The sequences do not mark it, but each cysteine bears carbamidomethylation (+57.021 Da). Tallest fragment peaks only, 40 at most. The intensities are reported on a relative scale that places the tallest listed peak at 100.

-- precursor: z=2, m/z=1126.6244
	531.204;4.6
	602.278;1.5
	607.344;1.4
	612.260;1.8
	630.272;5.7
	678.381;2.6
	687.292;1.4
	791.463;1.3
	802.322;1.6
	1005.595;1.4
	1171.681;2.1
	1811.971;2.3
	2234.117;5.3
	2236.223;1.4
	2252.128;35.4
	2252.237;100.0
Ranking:
1. VLLDFLDQHPISFTPLIQR	tentative, 60%
Measured neutral mass: 2251.234 Da
Peaks accounted for:
  1171.681 y10
  1811.971 y15
  2252.237 p

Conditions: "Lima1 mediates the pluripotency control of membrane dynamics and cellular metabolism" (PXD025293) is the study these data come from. Species: Mus musculus. The study examines the role of Lima1 in mouse embryos and pluripotent stem cells, including its control by the naive pluripotency circuit and its function in membrane blebbing and mitochondrial energetics. This proteomics dataset identifies potential Lima1 interactors by proximity-dependent biotinylation followed by enrichment of biotinylated peptides. Protease: trypsin. Spectra were acquired on timsTOF Pro. The peak lists were processed by MaxQuant, which moves fragments of known charge to their 1+ m/z.